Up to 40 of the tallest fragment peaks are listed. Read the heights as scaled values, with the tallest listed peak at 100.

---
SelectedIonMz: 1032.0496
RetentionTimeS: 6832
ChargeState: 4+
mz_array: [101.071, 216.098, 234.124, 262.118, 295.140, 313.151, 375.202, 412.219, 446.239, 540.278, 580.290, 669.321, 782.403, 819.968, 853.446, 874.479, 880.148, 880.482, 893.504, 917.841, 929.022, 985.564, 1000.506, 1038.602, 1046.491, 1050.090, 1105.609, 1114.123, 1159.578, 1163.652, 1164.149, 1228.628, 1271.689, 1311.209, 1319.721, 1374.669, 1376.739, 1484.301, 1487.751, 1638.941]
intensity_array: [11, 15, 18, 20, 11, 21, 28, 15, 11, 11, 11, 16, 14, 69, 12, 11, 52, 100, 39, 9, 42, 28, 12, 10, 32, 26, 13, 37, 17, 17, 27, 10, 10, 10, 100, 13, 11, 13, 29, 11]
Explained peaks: 1638.941 y15, 819.968 y15++, 893.504 y16++ +F, 929.022 y17++ +A, 985.564 y18++ +L, 1050.090 y19++ +E, 1114.123 y20++ +Q, 1163.652 y21++ +V, 1319.721 y24++ +PSQ, 880.148 y24+++, 917.841 y25+++ +I, 262.118 b2 +NF, 375.202 b3 +L, 446.239 b4 +A, 1046.491 b10, 1159.578 b11 +I, 1374.669 b13 +SQ, 1487.751 b14 +I, 1105.609 y20-NH3++, 1311.209 y24-NH3++, 234.124 a2, 216.098 int. SQ, 295.140 int. PSQ-H2O, 313.151 int. PSQ, 412.219 int. PSQV, 540.278 int. PSQVQ, 669.321 int. PSQVQE, 101.071 imm. Q, 880.482 y24+++ iso1, 1164.149 y21++ iso1
Putative peptide: NFLAGSQDNVISQIPSQVQELAFPGSAQAVEKLLKNQR (good)
Modifications: none | Mass error: +0.9 ppm | Bonds covered: 14 of 37 | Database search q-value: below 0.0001 | Order not shown by the fragments: N1-F2, G5-V10, S12-Q13, P15-Q17, P24-R38

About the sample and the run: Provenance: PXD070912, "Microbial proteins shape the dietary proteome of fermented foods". Enzyme: trypsin. Fragment spectra were generated by HCD and measured on Orbitrap Exploris 480.